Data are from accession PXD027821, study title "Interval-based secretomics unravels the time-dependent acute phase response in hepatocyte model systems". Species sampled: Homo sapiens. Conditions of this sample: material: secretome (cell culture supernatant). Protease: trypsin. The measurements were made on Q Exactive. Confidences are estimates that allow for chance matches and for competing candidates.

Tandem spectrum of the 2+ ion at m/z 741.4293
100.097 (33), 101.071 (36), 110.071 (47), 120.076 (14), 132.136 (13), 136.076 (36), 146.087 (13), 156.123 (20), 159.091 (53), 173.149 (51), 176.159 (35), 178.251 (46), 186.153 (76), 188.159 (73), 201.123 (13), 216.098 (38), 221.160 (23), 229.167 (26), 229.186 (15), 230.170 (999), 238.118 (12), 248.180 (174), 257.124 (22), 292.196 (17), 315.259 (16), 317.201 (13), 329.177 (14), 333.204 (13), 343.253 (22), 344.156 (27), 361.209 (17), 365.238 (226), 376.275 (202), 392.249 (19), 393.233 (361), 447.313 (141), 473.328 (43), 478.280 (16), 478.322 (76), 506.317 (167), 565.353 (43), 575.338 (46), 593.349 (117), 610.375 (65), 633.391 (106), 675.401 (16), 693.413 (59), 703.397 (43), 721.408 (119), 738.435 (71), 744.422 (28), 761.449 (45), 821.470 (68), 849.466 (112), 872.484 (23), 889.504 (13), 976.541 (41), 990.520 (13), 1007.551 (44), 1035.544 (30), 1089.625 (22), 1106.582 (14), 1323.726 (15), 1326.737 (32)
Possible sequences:
  [TMT6plex]-YLSQQWAK[TMT6plex] (very strong)
Molecular formula: C64[13C]8H110N14[15N]2O17
Theoretical neutral mass: 1480.8444 Da
Precursor mass error: -0.2 ppm
Bonds covered: 7 of 7
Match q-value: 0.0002
Taxon: Homo sapiens
Measured neutral mass: 1480.844 Da
Order taken from the database: none
Peak identities: 376.275 [y1], 447.313 [y2], 633.391 [y3], 761.449 [y4], 889.504 [y5], 976.541 [y6], 1089.625 [y7], 393.233 [b1], 506.317 [b2], 593.349 [b3], 721.408 [b4], 849.466 [b5], 1035.544 [b6], 1106.582 [b7], 744.422 [y4-NH3], 872.484 [y5-NH3], 575.338 [b3-H2O], 703.397 [b4-H2O], 365.238 [a1], 478.322 [a2], 565.353 [a3], 693.413 [a4], 821.470 [a5], 1007.551 [a6], 201.123 [int(LS)], 216.098 [int(SQ)], 257.124 [int(QQ)], 344.156 [int(SQQ)], 101.071 [imm. Q], 136.076 [imm. Y], 159.091 [imm. W], 230.170 [whole tag]